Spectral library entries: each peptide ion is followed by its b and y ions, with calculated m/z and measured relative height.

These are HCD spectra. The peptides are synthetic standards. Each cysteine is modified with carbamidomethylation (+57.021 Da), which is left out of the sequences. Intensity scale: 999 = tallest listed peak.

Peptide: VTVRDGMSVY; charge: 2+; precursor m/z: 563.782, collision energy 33
182.081(789) y(1)
201.123(90) b(2)
281.150(120) y(2)
423.711(30) b(8) 2+
456.293(40) b(4)
571.320(30) b(5)
759.382(230) b(7)
827.372(40) y(7)
846.414(999) b(8)
926.440(140) y(8)
945.482(500) b(9)
1027.488(80) y(9)

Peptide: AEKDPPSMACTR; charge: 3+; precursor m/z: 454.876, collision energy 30
175.119(110) y(1)
201.087(120) b(2)
218.602(40) y(3) 2+
222.608(10) b(4) 2+
254.121(60) y(4) 2+
271.134(60) b(5) 2+
276.167(110) y(2)
319.661(50) b(6) 2+
329.182(50) b(3)
363.177(20) b(7) 2+
411.683(60) y(7) 2+
428.697(10) b(8) 2+
436.197(470) y(3)
444.209(390) b(4)
460.210(230) y(8) 2+
507.234(999) y(4)
541.262(290) b(5)
581.771(40) y(10) 2+
638.275(490) y(5)
725.307(559) y(6)
822.360(110) y(7)
856.387(70) b(8)
919.412(80) y(8)
1034.439(20) y(9)

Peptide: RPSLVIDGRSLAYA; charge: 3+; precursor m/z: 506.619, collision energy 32
253.118(130) y(2)
454.277(110) b(4)
497.793(40) b(9) 2+
532.790(20) y(10) 2+
541.309(60) b(10) 2+
553.346(190) b(5)
597.851(220) b(11) 2+
633.370(999) b(12) 2+
666.430(10) b(6)
714.902(310) b(13) 2+
737.394(50) y(7)
781.457(100) b(7)
852.421(110) y(8)
965.505(40) y(9)

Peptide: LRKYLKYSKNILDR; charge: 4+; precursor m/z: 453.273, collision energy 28
175.119(230) y(1)
202.119(20) y(3) 2+
258.661(50) y(4) 2+
270.192(20) b(2)
281.179(30) b(4) 2+
290.146(280) y(2)
315.682(30) y(5) 2+
337.721(60) b(5) 2+
379.552(30) y(9) 3+
379.730(30) y(6) 2+
394.245(180) b(9) 3+
398.287(60) b(3)
401.769(280) b(6) 2+
403.230(999) y(3)
417.247(70) y(10) 3+
423.246(70) y(7) 2+
432.259(390) b(10) 3+
469.954(190) b(11) 3+
483.300(60) b(7) 2+
504.777(250) y(8) 2+
507.649(40) b(12) 3+
516.314(390) y(4)
526.816(70) b(8) 2+
545.991(20) b(13) 3+
561.351(50) b(4)
568.825(110) y(9) 2+
590.864(310) b(9) 2+
625.367(20) y(10) 2+
630.357(120) y(5)
647.885(120) b(10) 2+
674.435(90) b(5)
704.427(20) b(11) 2+
802.530(20) b(6)
845.484(20) y(7)
965.593(10) b(7)